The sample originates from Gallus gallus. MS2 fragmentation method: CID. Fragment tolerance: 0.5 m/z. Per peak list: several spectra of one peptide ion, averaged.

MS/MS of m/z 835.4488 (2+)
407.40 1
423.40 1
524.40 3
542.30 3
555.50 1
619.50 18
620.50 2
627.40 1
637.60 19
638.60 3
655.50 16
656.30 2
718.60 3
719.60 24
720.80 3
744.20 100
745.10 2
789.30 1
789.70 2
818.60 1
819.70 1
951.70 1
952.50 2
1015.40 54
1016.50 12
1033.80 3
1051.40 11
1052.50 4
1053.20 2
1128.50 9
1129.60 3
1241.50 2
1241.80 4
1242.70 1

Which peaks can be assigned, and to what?
y5+ 619.50 | y6+ +V 718.60 | y9+ +PEA 1015.40 | y10+ +L 1128.50 | y11+ +L 1241.80 | y13++ +PV 719.60 | b5+ 542.30 | b6+ +L 655.50 | b9+ +PEA 952.50 | b10+ +V 1051.40 | b5-H2O+ 524.40 | b6-H2O+ 637.60 | b10-H2O+ 1033.80 | y5+ 13C 620.50 | b6-H2O+ 13C 638.60 | y9+ 13C 1016.50 | b10+ 13C 1052.50 | y10+ 13C 1129.60 | y11+ 13C 1242.70

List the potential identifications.
MTPVLLPEAVPDIM(+15.99)K, probability 99%

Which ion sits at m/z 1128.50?
m/z 1128.50 is assigned as y10+, that is, the last 10 residues (LPEAVPDIMK), charge 1+.

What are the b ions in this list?
b5, b6, b9 and b10.

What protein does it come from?
Vitellogenin-1 (VTG1, P87498), residues 928 to 942.